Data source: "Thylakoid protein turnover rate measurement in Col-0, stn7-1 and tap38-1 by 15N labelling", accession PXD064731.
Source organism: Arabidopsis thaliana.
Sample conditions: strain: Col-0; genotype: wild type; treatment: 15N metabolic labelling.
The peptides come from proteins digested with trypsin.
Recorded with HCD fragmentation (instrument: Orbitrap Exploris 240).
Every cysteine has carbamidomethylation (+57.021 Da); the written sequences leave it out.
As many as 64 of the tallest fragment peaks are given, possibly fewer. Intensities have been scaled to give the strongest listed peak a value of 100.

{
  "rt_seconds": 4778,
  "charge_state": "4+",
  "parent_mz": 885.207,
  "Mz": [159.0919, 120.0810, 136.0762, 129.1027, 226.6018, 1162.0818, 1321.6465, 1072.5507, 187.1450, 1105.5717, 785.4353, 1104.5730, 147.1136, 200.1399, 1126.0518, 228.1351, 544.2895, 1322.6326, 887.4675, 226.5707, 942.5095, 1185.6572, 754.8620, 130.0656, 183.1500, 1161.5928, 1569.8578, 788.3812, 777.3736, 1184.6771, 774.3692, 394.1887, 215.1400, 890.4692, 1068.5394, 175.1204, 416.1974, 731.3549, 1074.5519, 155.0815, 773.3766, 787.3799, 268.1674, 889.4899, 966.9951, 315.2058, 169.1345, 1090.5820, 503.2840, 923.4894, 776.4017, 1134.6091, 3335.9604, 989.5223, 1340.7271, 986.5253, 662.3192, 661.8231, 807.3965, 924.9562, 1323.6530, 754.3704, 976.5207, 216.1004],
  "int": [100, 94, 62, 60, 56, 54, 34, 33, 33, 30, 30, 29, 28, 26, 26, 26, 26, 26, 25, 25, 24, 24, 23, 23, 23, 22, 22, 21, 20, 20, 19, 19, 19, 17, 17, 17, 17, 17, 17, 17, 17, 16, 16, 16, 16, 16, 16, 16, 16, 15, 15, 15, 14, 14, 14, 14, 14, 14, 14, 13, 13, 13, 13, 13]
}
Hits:
1) KINFGDTLSQIANGFSSGSWDKPTLLAWGIADK: 90%
Formula: C161H245N41O49 | Explained intensity: 28% | Backbone bonds with an ion: 8 of 32 | Observed mass: 3536.799 Da
Labelled peaks: 120.0810 (imm(F)), 129.1027 (y1-H2O), 147.1136 (y1), 159.0919 (imm(W)), 503.2840 (y5), 776.4017 (b7), 889.4899 (b8), 976.5207 (b9), 1068.5394 (y20++), 1104.5730 (b10), 1105.5717 (b10 M+1), 1184.6771 (y11)